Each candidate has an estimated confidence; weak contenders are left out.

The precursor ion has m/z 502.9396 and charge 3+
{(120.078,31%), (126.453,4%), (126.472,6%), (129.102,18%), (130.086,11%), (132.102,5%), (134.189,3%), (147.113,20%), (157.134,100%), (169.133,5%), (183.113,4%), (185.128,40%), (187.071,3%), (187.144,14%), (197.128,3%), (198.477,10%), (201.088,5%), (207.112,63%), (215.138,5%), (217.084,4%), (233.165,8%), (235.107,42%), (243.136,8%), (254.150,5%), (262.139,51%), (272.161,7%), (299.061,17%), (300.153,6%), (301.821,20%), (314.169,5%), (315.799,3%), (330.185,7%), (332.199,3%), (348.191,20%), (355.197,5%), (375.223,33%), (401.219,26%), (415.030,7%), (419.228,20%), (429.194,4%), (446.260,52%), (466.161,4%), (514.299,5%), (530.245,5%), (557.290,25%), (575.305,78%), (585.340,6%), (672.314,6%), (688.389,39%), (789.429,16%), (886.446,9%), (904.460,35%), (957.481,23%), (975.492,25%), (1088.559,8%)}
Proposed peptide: ALSFLADTLEALDK [high, 99%]
Modifications: none; Formula: C68H111N15O23; Precursor mass error: -0.5 ppm; Intensity explained: 86%; Bond coverage: 12 of 13; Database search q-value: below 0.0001; From protein: MMS19 nucleotide excision repair protein (SMACR_00240, A0A8S9A410); Location: 80-93; Protein's organism: Sordaria macrospora; Precursor neutral mass: 1505.797 Da; Order taken from the database: A1-L2
Fragment assignments: 157.134 a(2), 575.305 y(5), 207.112 SF-CO internal, 446.260 y(4), 262.139 y(2), 235.107 SF internal, 185.128 b(2), 688.389 y(6), 904.460 y(8), 375.223 y(3), 120.078 immonium F, 401.219 b(4)-H2O, 557.290 y(5)-H2O, 975.492 y(9), 957.481 y(9)-H2O, 147.113 y(1), 419.228 b(4), 348.191 LSF internal, 129.102 y(1)-H2O, 789.429 y(7), 187.144 TL-CO internal, 130.086 y(1)-NH3, 886.446 y(8)-H2O, 272.161 b(3), 585.340 b(6)-H2O, 300.153 LAD internal, 215.138 TL internal, 254.150 b(3)-H2O, 514.299 b(5)-H2O, 314.169 LEA internal, 201.088 EA internal, 429.194 EALD internal, 187.071 AD internal, 332.199 FLA internal, 197.128 TL-H2O internal

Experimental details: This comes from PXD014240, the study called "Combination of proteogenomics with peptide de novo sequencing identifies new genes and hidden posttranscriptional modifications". The sample comes from Sordaria macrospora. The sample: strain: R19027 (wild type); genotype: wild type; genome: PRJNA391581; material: mycelium; time: 7 days; medium: BMM liquid medium; method: trypsin digestion, pH 8. Peptides were generated by digestion with trypsin.